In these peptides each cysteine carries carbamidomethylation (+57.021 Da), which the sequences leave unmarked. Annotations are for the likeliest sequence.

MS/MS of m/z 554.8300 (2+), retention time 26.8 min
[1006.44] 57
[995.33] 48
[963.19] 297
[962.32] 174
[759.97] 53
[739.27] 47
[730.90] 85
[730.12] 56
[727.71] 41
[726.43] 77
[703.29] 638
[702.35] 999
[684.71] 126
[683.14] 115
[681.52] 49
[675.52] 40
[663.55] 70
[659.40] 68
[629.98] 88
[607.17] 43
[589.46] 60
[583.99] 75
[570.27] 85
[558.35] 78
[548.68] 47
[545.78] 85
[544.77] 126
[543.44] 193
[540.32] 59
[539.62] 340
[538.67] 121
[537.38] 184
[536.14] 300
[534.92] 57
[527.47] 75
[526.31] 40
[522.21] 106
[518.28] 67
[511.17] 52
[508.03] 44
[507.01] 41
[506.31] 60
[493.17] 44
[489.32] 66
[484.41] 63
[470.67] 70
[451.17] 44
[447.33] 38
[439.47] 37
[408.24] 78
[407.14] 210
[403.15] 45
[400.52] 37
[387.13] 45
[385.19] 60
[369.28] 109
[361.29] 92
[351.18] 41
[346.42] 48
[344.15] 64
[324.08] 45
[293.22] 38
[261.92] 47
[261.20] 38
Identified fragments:
- b3-H2O, 351.18
- b3, 369.28
- y3, 407.14
- b5-NH3, 522.21
- y4, 570.27
- y5, 683.14
- b6, 702.35
- b8, 962.32
Best match: RVLGLYPYK 99%
PTMs: none
Formula: C54H85N13O12
Backbone bonds with an ion: 5 of 8
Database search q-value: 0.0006
Order taken from the database: R1-L3, P7-Y8

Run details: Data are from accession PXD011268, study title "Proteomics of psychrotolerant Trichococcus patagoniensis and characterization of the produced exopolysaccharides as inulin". Sample from Trichococcus patagoniensis. Proteins were digested with trypsin. Which instrument and fragmentation? LTQ Orbitrap and CID. Low-resolution MS/MS; allow 0.5 m/z on fragment masses.